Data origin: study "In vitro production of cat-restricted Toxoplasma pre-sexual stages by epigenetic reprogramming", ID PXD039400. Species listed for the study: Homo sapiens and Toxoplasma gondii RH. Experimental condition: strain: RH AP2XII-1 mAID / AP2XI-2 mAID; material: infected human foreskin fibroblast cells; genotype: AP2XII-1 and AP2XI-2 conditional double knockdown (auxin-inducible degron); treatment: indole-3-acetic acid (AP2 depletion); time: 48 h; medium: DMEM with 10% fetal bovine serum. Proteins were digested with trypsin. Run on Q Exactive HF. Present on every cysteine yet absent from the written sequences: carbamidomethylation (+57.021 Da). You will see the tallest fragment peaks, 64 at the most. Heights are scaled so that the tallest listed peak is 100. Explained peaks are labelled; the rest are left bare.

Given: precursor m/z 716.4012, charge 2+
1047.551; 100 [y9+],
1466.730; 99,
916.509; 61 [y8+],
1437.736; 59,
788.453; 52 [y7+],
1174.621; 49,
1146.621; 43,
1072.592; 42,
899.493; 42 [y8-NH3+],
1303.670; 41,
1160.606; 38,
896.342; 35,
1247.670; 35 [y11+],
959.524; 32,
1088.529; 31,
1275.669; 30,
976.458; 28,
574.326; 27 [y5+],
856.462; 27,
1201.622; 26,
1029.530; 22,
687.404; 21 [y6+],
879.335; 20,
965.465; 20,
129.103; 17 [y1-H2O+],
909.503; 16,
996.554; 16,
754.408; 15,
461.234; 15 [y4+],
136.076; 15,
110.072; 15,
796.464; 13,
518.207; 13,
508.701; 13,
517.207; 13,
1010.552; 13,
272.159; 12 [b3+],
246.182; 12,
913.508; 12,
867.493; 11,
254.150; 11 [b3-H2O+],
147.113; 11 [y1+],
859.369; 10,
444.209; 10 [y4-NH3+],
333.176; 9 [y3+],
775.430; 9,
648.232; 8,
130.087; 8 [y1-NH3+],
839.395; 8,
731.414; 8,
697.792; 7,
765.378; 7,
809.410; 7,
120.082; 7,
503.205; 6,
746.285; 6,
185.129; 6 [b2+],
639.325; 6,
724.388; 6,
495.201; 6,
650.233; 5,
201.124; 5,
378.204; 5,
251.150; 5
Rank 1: LASLMQTILQGEK
Reliability: 0.99
PTMs: none; Chemical formula: C62H110N16O20S; Calculated mass: 1430.7803 Da; Explained intensity: 32%; Protein: Uncharacterized protein (BN1205_062110, V4YRJ7)